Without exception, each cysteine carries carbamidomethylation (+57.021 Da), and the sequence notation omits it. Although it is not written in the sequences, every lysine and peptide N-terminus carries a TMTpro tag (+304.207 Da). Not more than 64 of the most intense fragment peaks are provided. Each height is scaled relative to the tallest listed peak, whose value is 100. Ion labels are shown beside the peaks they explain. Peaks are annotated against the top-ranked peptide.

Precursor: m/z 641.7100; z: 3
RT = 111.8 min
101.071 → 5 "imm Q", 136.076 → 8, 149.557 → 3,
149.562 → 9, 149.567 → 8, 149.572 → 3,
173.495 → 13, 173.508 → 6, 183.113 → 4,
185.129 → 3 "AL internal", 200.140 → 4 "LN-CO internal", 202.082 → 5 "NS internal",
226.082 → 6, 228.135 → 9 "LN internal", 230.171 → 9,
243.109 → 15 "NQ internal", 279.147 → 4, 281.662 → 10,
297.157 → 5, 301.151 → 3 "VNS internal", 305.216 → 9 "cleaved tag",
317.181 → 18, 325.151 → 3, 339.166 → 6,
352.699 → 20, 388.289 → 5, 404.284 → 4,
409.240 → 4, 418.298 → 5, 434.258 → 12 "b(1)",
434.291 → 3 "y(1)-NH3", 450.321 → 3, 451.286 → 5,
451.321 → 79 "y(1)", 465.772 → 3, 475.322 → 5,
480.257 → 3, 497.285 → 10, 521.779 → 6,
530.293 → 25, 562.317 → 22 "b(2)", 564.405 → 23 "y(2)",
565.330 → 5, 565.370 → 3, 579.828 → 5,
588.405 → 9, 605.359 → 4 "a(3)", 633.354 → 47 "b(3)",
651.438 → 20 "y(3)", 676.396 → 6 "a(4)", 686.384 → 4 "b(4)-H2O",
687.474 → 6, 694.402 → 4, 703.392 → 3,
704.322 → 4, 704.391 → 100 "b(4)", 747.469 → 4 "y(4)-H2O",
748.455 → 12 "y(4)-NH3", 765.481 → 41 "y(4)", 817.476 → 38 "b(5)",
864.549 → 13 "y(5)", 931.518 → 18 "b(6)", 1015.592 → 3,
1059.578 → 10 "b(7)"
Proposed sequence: EQAALNQVNSIK (confidence 0.99)
Chemical formula: C71[13C]14H145N19[15N]4O26; Monoisotopic mass: 1922.1082 Da; Intensity explained: 67%; Protein match: Tripartite motif-containing protein 16 (Trim16, Q99PP9); Location: 233-244; Order not shown by the fragments: none

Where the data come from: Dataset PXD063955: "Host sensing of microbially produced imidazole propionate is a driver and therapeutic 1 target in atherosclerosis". Species of origin: Mus musculus. Digestion enzyme: trypsin. Instrument and fragmentation method: Orbitrap Fusion, HCD.